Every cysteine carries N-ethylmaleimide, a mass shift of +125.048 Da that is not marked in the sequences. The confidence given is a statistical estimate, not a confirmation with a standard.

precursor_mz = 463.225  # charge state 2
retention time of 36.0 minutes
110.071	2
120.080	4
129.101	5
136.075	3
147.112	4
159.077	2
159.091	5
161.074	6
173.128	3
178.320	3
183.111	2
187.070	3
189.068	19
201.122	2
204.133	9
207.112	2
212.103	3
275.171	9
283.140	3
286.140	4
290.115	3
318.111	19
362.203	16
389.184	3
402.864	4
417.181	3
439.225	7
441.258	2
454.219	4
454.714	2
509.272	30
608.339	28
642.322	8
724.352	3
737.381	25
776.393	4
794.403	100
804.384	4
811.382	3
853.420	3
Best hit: MGEVFSAGK (high)
Intensity explained: 83%; Bonds covered: 8 of 8; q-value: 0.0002; Observed mass: 924.435 Da; Order not shown by the fragments: none
Matched peaks:
| m/z | ion |
|---|---|
| 120.080 | immonium F |
| 129.101 | y1-H2O |
| 147.112 | y1 |
| 159.077 | SA internal |
| 161.074 | a2 |
| 187.070 | GE internal |
| 189.068 | b2 |
| 204.133 | y2 |
| 275.171 | y3 |
| 286.140 | GEV internal |
| 290.115 | a3 |
| 318.111 | b3 |
| 362.203 | y4 |
| 389.184 | a4 |
| 417.181 | b4 |
| 454.219 | parent-H2O++ |
| 454.714 | parent-NH3++ |
| 509.272 | y5 |
| 608.339 | y6 |
| 737.381 | y7 |
| 776.393 | y8-H2O |
| 794.403 | y8 |

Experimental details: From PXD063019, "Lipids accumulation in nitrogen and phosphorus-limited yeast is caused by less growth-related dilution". Species in the dataset: Yarrowia lipolytica and Rhodotorula toruloides. Sample details: strain: IFO0880; material: cells; method: label-free data-dependent acquisition, Orbitrap Fusion Lumos. Enzyme: trypsin. These are HCD spectra.